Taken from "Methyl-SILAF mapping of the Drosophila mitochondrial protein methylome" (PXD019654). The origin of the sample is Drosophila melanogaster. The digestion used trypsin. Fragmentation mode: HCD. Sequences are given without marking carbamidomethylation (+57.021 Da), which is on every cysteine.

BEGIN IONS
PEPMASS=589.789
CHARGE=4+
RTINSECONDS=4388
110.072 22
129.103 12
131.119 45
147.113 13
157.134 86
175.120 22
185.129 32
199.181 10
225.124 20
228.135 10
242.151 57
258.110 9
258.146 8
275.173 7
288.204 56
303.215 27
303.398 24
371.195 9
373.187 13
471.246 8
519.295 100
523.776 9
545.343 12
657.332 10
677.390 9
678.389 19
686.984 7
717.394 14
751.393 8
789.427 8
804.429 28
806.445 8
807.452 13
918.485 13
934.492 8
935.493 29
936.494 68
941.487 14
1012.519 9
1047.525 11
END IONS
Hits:
- ALLNNSHYYHMAHSGDLEKR, 90%
Backbone bonds with an ion: 9 of 19; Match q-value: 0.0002; Species: Drosophila melanogaster; Neutral mass: 2355.127 Da
Annotation: 157.13: a2, 185.13: b2, 804.43: y7, 303.22: y2, 175.12: y1, 110.07: Imm-H, 717.39: y6, 941.49: y8, 545.34: y4, 1012.52: y9, 471.25: y8++, 686.98: y17+++